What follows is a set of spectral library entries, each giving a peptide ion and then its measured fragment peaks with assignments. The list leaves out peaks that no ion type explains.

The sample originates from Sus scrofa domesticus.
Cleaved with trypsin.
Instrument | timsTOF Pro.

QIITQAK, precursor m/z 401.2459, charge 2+
230.112 3 int. TQ
301.151 6 int. TQA
328.200 9 y3-H2O
329.182 10 y3-NH3
346.208 4 y3
392.240 13 prec-H2O++
414.236 3 int. ITQA
447.255 89 y4
560.339 100 y5
566.329 39 b5-H2O
584.335 3 b5
637.359 4 b6-H2O
673.424 13 y6
Confidence: 0.98